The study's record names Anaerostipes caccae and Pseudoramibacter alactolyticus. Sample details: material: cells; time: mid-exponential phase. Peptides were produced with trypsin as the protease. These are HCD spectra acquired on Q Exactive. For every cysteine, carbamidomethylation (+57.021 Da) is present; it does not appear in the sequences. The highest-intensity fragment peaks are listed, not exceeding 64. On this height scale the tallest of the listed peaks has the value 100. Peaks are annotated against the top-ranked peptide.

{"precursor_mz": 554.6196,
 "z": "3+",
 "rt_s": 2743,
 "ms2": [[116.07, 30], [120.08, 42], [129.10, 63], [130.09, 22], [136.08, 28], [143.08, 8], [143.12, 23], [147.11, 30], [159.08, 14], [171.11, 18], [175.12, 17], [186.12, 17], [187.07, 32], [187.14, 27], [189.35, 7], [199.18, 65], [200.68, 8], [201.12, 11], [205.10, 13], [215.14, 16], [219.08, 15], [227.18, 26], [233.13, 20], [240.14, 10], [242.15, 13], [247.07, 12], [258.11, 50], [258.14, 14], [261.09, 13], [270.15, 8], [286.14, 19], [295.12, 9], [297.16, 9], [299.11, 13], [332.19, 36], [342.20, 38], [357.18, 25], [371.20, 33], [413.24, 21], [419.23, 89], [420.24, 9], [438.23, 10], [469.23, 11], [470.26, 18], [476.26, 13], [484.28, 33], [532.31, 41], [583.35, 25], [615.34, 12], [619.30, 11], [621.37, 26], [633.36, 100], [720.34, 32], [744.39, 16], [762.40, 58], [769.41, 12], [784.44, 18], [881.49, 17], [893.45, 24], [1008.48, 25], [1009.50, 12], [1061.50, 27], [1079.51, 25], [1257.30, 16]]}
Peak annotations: y1 +K 147.11, y3 +GQ 332.19, y4 +S 419.23, y5 +I 532.31, y6 +T 633.36, y7 +E 762.40, y8 +M 893.45, y9 +D 1008.48, y10 +A 1079.51, b2 +LL 227.18, b3 +D 342.20, b4 +A 413.24, b5 +A 484.28, b6 +V 583.35, b8 +AD 769.41, y1-18 129.10, y1-17 130.09, y2-17 258.14, y7-18 744.39, y10-18 1061.50, a2 199.18, int(AA) 143.08, int(AV-28) 143.12, int(DA-28) 159.08, int(AV) 171.11, int(DA) 187.07, int(TI-28) 187.14, int(IS) 201.12, int(TI) 215.14, int(DM-28) 219.08, int(AAV) 242.15, int(DM) 247.07, int(DAA) 258.11, int(ME) 261.09, int(VAD) 286.14, int(DAAV) 357.18, int(LDAA) 371.20
Possible identities:
- LLDAAVADMETISGQK 0.99
Calculated monoisotopic mass: 1660.8342 Da; Explained intensity: 72%; From protein: Large ribosomal subunit protein uL5 (rplE, B0MGU9); Location: 37-52; Organism: Anaerostipes caccae; Observed mass: 1660.837 Da; Order not shown by the fragments: G14-Q15